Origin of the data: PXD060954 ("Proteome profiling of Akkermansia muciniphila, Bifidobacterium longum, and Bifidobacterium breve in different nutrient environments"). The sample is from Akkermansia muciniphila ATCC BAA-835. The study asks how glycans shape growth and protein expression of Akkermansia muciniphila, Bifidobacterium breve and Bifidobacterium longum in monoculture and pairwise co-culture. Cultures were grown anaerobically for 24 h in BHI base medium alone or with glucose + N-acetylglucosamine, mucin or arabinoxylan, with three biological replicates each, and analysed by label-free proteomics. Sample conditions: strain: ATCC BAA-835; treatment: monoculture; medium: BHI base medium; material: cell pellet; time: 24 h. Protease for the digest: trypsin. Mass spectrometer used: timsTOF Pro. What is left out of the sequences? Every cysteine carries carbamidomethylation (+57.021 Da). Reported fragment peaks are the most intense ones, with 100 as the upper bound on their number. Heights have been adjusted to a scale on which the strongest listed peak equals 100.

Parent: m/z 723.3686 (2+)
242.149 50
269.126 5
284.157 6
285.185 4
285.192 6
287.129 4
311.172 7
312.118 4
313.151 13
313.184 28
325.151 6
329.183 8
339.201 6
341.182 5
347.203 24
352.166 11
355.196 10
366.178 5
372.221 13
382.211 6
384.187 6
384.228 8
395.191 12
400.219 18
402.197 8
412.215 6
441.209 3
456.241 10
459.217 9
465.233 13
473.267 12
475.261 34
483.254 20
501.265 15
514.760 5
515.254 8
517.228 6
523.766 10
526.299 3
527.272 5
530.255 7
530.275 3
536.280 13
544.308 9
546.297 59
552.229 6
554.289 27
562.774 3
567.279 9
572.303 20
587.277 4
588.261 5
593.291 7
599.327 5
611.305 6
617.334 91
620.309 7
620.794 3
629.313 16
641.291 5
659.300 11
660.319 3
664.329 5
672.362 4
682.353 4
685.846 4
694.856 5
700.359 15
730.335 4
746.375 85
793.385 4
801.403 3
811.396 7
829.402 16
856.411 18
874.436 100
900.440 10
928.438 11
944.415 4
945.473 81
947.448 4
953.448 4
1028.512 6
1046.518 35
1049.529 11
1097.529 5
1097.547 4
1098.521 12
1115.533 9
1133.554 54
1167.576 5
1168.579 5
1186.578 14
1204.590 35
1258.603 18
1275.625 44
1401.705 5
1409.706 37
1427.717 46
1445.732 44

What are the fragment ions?
y3	347.203
y4	475.261
y5	546.297
y6	617.334
y7	746.375
y8	874.436
y9	945.473
y10	1046.518
y10^2	523.766
y11	1133.554
y11^2	567.279
y12	1204.590
y13	1275.625
y14^2	694.856
b3	242.149
b4	313.184
b5	400.219
b6	501.265
b7	572.303
b8	700.359
b9	829.402
b10	900.440
y6-H2O	599.327
y9-NH3	928.438
y10-H2O	1028.512
y10-H2O^2	514.760
y10-NH3^2	515.254
y11-H2O	1115.533
y12-H2O	1186.578
y13-NH3	1258.603
y13-H2O^2	629.313
y14-H2O^2	685.846
b5-H2O	382.211
b6-H2O	483.254
b7-H2O	554.289
b8-H2O	682.353
b9-H2O	811.396
a4	285.192
a5	372.221
a6	473.267
a7	544.308
a8	672.362
a9	801.403
precursor	1445.732

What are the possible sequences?
GIAASTAQEAAQTAR
Est. probability: 99%
Also possible: none

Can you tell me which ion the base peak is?
Identity of m/z 874.436: y8 - the last 8 residues (QEAAQTAR), charge 1+.

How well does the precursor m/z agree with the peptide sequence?
By calculation the m/z is 723.3708, which means an error of -3.0 ppm.